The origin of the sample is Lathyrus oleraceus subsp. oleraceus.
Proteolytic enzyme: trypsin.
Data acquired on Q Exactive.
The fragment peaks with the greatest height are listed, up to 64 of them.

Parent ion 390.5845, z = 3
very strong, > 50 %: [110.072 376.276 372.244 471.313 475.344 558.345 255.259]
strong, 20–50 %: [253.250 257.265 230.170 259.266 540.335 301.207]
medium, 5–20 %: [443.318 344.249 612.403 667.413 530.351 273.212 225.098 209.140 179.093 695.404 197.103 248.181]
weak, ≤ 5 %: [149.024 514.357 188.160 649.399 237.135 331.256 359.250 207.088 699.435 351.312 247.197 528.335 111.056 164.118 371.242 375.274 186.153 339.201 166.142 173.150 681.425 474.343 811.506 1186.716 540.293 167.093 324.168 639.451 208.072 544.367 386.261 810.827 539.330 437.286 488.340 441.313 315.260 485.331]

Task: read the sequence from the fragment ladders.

From precursor m/z 390.5845 and charge 3+, the neutral mass comes to 1168.732 Da.

Series: y; read from: C-terminus; start: water plus a proton (19.018):
y1 376.276: +357.258 = K(+229.16)
y2 475.344: +99.068 = V
y3 612.403: +137.059 = H
y4 699.435: +87.032 = S
Final y -> MH+: 470.30 = a mass that would fit L/I + Q, after taking off the terminal +229.16

The b series is read from the N-terminus and starts from a proton (1.007):
b1 301.207: +300.200 = A with the terminal +229.16
b2 372.244: +71.037 = A
b3 471.313: +99.069 = V
b4 558.345: +87.032 = S
b5 695.404: +137.059 = H
Last b ion to MH+ minus water: 456.32 = a mass that would fit K(+229.16) + V

Matched to [TMT6plex]-AAVSHVK[TMT6plex], 1168.733 Da calc.

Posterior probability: 99%
Fragment ions: 376.28 is y1, 475.34 is y2, 612.40 is y3, 699.44 is y4, 301.21 is b1, 372.24 is b2, 471.31 is b3, 558.35 is b4, 695.40 is b5, 359.25 is y1-NH3, 681.43 is y4-H2O, 540.34 is b4-H2O, 339.20 is b5-H2O^2+, 273.21 is a1, 344.25 is a2, 443.32 is a3, 530.35 is a4, 667.41 is a5, 197.10 is SH-CO internal, 207.09 is SH-H2O internal, 209.14 is HV-CO internal, 225.10 is SH internal, 237.14 is HV internal, 324.17 is VSH internal, 110.07 is imm(H), 230.17 is whole tag